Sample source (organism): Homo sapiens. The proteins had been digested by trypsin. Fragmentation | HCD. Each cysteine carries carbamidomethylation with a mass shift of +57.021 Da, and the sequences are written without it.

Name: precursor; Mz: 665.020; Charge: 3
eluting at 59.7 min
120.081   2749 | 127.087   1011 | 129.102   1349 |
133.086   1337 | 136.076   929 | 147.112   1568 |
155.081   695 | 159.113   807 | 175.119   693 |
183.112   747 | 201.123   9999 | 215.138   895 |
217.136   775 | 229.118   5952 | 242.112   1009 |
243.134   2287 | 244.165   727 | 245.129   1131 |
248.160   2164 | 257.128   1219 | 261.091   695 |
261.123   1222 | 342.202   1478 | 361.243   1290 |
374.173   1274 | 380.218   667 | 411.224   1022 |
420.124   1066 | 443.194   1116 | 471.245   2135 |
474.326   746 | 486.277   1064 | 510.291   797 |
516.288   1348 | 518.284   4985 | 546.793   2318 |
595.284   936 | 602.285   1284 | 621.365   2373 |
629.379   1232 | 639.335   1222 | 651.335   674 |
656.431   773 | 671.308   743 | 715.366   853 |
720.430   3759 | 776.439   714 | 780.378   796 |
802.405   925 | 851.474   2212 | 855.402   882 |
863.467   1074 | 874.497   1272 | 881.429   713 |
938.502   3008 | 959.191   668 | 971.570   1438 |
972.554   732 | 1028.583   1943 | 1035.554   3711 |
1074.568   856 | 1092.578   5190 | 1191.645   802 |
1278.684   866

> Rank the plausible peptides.
1. DLLEMLSVGPSMVM[+15.9949]ILTK - confident, 99%

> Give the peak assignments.
147.112 = y1+, 248.160 = y2+, 361.243 = y3+, 474.326 = y4+, 621.365 = y5+, 720.430 = y6+, 851.474 = y7+, 938.502 = y8+, 1035.554 = y9+, 518.284 = y9++, 1092.578 = y10+, 546.793 = y10++, 1191.645 = y11+, 1278.684 = y12+, 229.118 = b2+, 342.202 = b3+, 471.245 = b4+, 602.285 = b5+, 715.366 = b6+, 802.405 = b7+, 129.102 = y1-H2O+, 656.431 = y6-CH4SO+, 1028.583 = y10-CH4SO+, 1074.568 = y10-H2O+, 201.123 = a2+, 127.087 = int GP-CO, 155.081 = int GP, 215.138 = int LT, 217.136 = int ML-CO, 242.112 = int GPS, 243.134 = int LE, 245.129 = int ML, 261.091 = int EM, 374.173 = int LEM

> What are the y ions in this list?
y1, y2, y3, y4, y5, y6, y7, y8, y9, y10, y11 and y12.